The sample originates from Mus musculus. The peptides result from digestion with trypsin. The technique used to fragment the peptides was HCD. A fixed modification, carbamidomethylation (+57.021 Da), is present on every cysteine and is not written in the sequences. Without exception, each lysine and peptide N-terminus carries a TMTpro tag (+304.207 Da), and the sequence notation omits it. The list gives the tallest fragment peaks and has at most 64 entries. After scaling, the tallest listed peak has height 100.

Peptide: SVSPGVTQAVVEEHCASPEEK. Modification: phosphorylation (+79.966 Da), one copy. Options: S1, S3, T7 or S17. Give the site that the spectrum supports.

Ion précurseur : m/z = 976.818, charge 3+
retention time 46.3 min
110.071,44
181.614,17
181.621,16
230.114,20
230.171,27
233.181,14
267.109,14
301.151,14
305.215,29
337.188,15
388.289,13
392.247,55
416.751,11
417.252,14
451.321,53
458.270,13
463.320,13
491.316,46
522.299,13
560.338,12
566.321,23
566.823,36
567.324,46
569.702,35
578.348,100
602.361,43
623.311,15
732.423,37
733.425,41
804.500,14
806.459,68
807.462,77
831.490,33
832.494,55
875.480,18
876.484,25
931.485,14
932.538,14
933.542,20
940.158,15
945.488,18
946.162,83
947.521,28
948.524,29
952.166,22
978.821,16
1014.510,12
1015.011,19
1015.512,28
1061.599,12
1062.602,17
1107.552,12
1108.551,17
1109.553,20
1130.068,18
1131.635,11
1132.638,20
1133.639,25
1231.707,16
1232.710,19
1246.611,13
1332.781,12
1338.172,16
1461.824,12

The site turns out to be S17: SVSPGVTQAVVEEHCAS[Phospho]PEEK. Agreement with b7 at 932.538 and b9 at 1131.635 is found for S17 but not for T7. Modification at S17 explains b3 at 578.348, b5 at 732.423 and b6 at 831.490; modification at S3 does not. S17, not S1, is consistent with b1 at 392.247, b2 at 491.316 and b3 at 578.348.

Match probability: 99%
Fragment annotation: 110.071 = H immonium | 301.151 = TQA internal | 305.215 = intact tag | 392.247 = b1 | 451.321 = y1 | 463.320 = a2 | 491.316 = b2 | 560.338 = b3-H2O | 578.348 = b3 | 732.423 = b5 | 806.459 = y4 | 831.490 = b6 | 875.480 = y5-H3PO4 | 932.538 = b7 | 1131.635 = b9